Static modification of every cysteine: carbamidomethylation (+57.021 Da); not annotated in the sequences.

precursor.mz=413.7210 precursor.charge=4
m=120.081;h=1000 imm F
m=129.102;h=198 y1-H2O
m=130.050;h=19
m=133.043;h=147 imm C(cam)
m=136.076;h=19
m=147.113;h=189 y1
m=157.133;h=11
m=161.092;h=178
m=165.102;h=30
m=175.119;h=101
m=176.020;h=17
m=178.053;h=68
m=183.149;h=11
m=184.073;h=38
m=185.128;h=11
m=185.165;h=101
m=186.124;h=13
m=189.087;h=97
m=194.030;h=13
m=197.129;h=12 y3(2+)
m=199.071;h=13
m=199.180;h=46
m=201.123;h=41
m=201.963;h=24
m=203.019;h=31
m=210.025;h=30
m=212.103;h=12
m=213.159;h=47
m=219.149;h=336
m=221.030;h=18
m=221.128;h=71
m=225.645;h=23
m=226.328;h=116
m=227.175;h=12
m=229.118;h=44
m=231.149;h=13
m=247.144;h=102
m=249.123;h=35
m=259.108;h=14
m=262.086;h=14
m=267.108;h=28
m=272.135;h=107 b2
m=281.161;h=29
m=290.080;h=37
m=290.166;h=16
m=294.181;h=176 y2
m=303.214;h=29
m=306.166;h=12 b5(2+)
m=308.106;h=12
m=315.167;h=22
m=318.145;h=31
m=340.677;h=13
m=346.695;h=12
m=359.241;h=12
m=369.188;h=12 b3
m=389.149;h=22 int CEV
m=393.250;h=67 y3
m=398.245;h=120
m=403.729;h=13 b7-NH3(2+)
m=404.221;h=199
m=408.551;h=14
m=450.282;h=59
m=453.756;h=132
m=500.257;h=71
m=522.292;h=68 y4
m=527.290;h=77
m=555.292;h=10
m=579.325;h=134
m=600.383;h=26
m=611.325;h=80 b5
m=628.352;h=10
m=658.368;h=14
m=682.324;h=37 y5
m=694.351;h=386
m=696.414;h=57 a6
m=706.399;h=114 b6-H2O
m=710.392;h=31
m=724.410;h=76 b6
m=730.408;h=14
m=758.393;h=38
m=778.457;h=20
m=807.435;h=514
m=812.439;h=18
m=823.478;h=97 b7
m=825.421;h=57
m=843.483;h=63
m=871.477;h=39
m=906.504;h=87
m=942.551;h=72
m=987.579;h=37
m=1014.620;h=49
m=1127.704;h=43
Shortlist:
* RDPNKLVFCEVFK - 99%
PTMs: only the fixed ones; Chemical formula: C75H118N20O20S; Theoretical neutral mass: 1650.8552 Da; Precursor error: -0.2 ppm; Intensity explained: 36%; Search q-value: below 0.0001; Residues the ladder does not order: R1-D2, N4-K5
Probably mixed in: STFVLDEFKR, 3+, precursor 414.56. Ions: 175.119 (y1) | 189.087 (b2) | 303.214 (y2) | 450.282 (y3) | 579.325 (y4) | 694.351 (y5) | 807.435 (y6) | 906.504 (y7)

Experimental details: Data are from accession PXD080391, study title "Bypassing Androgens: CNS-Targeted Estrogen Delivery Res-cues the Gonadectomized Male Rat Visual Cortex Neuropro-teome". Sample species: Rattus norvegicus. Experimental condition: strain: Brown Norway; material: visual cortex. Digestion of the proteins employed trypsin. Acquired on Orbitrap Exploris 480.